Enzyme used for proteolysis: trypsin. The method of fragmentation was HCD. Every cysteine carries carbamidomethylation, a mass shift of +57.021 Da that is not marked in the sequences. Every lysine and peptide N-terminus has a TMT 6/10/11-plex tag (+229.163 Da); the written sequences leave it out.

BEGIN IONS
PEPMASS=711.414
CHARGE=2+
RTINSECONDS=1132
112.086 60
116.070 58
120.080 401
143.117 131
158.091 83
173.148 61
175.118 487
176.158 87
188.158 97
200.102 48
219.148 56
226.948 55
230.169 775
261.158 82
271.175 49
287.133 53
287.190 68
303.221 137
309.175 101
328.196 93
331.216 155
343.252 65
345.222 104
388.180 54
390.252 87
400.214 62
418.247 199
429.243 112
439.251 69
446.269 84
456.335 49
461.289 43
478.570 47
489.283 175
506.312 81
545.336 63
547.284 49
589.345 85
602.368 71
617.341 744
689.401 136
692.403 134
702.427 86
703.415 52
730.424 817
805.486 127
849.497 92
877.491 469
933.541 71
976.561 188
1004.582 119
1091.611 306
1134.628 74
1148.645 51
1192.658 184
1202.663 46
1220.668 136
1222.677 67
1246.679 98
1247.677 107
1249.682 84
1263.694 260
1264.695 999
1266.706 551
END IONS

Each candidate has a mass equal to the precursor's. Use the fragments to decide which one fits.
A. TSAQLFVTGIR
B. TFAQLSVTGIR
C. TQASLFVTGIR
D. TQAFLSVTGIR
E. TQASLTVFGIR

A fits best.

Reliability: confident, 99%
Annotation: 175.118 (y1), 345.222 (y3), 446.269 (y4), 545.336 (y5), 692.403 (y6), 805.486 (y7), 933.541 (y8), 1004.582 (y9), 1091.611 (y10), 331.216 (b1), 418.247 (b2), 489.283 (b3), 617.341 (b4), 730.424 (b5), 877.491 (b6), 976.561 (b7), 1134.628 (b9), 158.091 (y1-17), 271.175 (y2-17), 328.196 (y3-17), 429.243 (y4-17), 303.221 (a1), 390.252 (a2), 461.289 (a3), 589.345 (a4), 702.427 (a5), 849.497 (a6), 200.102 (internal AQ), 261.158 (internal LF), 287.133 (internal SAQ), 400.214 (internal SAQL), 112.086 (immonium R-17), 120.080 (immonium F), 230.169 (cleaved tag)